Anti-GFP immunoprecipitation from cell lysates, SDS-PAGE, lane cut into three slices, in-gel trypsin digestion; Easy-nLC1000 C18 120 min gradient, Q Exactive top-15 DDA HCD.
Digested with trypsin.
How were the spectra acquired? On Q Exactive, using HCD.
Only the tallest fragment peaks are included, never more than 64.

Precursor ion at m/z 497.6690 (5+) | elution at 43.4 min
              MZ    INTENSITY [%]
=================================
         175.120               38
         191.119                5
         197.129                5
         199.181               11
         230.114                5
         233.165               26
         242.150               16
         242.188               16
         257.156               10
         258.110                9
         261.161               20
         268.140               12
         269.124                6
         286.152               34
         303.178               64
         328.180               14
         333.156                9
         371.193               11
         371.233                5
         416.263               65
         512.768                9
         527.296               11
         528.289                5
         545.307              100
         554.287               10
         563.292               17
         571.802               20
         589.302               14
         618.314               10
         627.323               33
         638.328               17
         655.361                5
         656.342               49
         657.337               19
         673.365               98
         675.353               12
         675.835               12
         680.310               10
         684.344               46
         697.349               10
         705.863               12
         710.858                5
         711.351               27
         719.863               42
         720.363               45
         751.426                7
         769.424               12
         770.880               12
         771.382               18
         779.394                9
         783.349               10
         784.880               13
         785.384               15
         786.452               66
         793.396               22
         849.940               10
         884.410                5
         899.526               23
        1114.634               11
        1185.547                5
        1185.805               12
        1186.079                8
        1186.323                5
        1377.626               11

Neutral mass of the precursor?
Evaluating 5 × (m/z − 1.00728) gives 2483.309 Da.

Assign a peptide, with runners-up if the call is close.
IKESMVAHQTQNAFLLQEIQR [99%]

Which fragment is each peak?
545.307 = y4 | 673.365 = y5 | 786.452 = y6 | 416.263 = y3 | 303.178 = y2 | 656.342 = y5-NH3 | 684.344 = b12²⁺ | 720.363 = b13²⁺ 13C | 719.863 = b13²⁺ | 175.120 = y1 | 286.152 = y2-NH3 | 627.323 = b11²⁺ | 711.351 = b13-NH3²⁺ | 233.165 = int. FL-CO | 793.396 = b14²⁺ | 261.161 = int. FL | 563.292 = b10²⁺ | 242.188 = b2 | 242.150 = int. LQ | 785.384 = b14-NH3²⁺ 13C | 328.180 = y5-H2O²⁺ | 589.302 = b5 | 784.880 = b14-NH3²⁺ | 769.424 = y6-NH3 | 675.835 = b12-NH3²⁺ | 527.296 = y4-H2O | 371.193 = int. LQE | 618.314 = b11-H2O²⁺ | 554.287 = b10-H2O²⁺ | 849.940 = b15²⁺ | 512.768 = b9²⁺ | 333.156 = int. NAF | 258.110 = int. QE | 230.114 = int. QT | 371.233 = b3 | 655.361 = y5-H2O | 710.858 = b13-H2O²⁺

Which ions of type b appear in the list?
b2, b3, b5, b9, b10, b11, b12, b13, b14 and b15.

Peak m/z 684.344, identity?
The ion b12²⁺ gives the peak at m/z 684.344; it corresponds to the first 12 residues (IKESMVAHQTQN), charge 2+.

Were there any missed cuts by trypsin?
1 missed, following K2.